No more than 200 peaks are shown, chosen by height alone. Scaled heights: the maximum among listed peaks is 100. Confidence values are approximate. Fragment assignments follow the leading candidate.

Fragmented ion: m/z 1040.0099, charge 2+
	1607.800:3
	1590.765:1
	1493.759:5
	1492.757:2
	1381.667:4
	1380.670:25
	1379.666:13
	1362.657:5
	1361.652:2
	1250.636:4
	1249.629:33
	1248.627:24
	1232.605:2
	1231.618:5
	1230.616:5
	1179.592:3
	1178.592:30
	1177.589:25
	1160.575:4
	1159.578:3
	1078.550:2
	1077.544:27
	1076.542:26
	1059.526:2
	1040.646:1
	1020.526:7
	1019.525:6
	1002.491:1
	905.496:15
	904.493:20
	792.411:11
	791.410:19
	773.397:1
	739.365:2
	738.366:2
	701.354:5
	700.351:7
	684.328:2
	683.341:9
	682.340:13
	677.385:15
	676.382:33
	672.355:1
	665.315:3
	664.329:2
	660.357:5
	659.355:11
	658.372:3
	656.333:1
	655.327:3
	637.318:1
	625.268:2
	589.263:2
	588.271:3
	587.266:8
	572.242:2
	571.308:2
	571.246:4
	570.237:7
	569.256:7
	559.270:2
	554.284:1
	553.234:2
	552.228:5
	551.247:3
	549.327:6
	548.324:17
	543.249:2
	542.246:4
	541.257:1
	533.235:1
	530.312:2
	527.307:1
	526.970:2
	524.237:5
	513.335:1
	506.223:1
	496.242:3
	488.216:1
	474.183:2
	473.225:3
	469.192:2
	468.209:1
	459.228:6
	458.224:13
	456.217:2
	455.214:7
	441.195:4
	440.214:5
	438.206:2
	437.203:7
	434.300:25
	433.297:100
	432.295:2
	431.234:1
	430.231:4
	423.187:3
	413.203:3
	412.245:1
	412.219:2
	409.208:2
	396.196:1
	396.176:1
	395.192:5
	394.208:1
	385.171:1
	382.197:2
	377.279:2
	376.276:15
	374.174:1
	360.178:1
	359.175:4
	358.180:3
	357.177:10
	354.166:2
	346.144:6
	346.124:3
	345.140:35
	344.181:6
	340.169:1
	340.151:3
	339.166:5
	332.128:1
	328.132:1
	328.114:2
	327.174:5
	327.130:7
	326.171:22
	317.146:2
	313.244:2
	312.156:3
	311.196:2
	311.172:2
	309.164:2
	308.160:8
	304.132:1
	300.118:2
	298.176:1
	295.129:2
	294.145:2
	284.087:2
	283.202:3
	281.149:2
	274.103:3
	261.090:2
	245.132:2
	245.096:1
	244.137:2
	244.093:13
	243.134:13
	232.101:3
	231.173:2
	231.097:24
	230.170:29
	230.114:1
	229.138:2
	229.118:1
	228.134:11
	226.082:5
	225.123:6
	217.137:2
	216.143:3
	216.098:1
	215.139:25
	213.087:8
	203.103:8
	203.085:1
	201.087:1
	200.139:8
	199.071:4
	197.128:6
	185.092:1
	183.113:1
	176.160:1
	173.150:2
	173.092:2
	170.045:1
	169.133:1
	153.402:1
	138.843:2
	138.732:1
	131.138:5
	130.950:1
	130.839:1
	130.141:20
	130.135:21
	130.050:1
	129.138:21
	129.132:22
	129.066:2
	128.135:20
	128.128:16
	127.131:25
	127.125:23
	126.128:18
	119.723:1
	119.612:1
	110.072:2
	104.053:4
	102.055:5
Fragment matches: y1 +K[+229.1629] 376.276, y2 +G 433.297, y3 +D 548.324, y4 +Q 676.382, y5 +D 791.410, y6 +L 904.493, y7 +D 1019.525, y8 +G 1076.542, y9 +T 1177.589, y10 +A 1248.627, y11 +M 1379.666, y12 +L 1492.757, b2 +EI 243.134, b3 +T 344.181, b4 +E 473.225, b5 +N 587.266, b6 +L 700.351, y3-18 530.312, y4-18 658.372, y4-17 659.355, y5-18 773.397, y7-17 1002.491, y9-18 1159.578, y10-18 1230.616, y11-18 1361.652, y12-17^2+ 738.366, b2-18 225.123, b3-18 326.171, b4-18 455.214, b5-18 569.256, b5-17 570.237, b6-18 682.340, a1 102.055, a2 215.139, a5 559.270, a6 672.355, int. AT 173.092, int. NL-28 200.139, int. MA 203.085, int. TE-28 203.103, int. TE-18 213.087, int. EN-28 216.098, int. LM-28 217.137, int. EN-18 226.082, int. NL 228.134, int. DL 229.118, int. ATG 230.114, int. TE 231.097, int. EN 244.093, int. LM 245.132, int. TGD 274.103, int. MAT 304.132, int. TEN-18 327.130, int. ENL-18 339.166, int. TEN 345.140, int. ENL 357.177, int. NLM 359.175, int. ITEN 458.224, int. ENLM 488.216, immonium M 104.053, cleaved tag 230.170, tag reporter 126.128, tag reporter 127.125, tag reporter 127.131, tag reporter 128.128, tag reporter 128.135, tag reporter 129.132, tag reporter 129.138, tag reporter 130.135, tag reporter 130.141, tag reporter 131.138, a2 isotope 216.143, int. NL isotope 229.138, cleaved tag isotope 231.173, int. TE isotope 232.101, b2 isotope 244.137, int. EN isotope 245.096, b3-18 isotope 327.174, int. TEN-18 isotope 328.132, int. ENL-18 isotope 340.169, int. TEN isotope 346.144, int. ENL isotope 358.180, int. NLM isotope 360.178, y1 isotope 377.279, y2 isotope 434.300, b4-18 isotope 456.217, int. ITEN isotope 459.228, y3 isotope 549.327, b5 isotope 588.271, y4-17 isotope 660.357, y4 isotope 677.385, b6-18 isotope 683.341, b6 isotope 701.354, y5 isotope 792.411, y6 isotope 905.496, y7 isotope 1020.526, y8 isotope 1077.544, y8 2nd isotope 1078.550, y9-18 isotope 1160.575, y9 isotope 1178.592, y9 2nd isotope 1179.592, y10-18 isotope 1231.618, y10 isotope 1249.629, y10 2nd isotope 1250.636
Best hit: EITENLMATGDLDQDGK[+229.1629]
P(correct): 99%
Next best: n/a
Elemental formula: C83[13C]4H144N21[15N]O34S; Share of listed intensity explained: 82%; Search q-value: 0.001; Protein: Lymphocyte cytosolic protein 1 (Lcp1, A0A8I6G984); Species: Rattus norvegicus; Order not shown by the fragments: E1-I2

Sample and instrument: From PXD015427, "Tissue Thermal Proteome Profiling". Origin (species): Rattus norvegicus. Cleavage enzyme: trypsin. MS/MS on Q Exactive, fragmentation by HCD.